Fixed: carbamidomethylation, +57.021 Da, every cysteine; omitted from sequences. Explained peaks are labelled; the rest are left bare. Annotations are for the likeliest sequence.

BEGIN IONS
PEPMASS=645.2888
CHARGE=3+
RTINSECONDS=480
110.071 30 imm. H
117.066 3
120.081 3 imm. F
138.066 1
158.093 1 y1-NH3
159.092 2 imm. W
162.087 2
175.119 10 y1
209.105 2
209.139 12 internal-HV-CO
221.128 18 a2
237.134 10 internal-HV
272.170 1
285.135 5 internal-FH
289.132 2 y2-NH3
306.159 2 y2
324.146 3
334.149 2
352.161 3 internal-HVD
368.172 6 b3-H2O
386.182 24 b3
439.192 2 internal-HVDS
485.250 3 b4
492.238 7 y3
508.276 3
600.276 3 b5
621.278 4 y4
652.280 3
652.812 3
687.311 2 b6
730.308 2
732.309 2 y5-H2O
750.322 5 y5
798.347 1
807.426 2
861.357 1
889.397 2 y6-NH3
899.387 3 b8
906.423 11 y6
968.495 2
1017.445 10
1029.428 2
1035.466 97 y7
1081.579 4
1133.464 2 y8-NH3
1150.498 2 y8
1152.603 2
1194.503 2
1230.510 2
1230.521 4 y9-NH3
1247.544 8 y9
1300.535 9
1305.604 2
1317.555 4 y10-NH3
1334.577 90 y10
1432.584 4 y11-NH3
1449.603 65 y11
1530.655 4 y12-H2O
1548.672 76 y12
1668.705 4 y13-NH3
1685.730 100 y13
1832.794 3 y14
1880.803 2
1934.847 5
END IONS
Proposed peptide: TFHVDSPDEREEWMR
Posterior probability: 99%
Mods: none; Calculated monoisotopic mass: 1932.8425 Da; Precursor error: +1.1 ppm; Intensity explained: 90%; Bond coverage: 14 of 14; Precursor neutral mass: 1932.845 Da

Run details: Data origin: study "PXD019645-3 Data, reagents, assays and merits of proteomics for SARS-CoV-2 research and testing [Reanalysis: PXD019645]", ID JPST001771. The sample: material: cells. Proteins were subjected to digestion with trypsin. MS used: Orbitrap Fusion Lumos.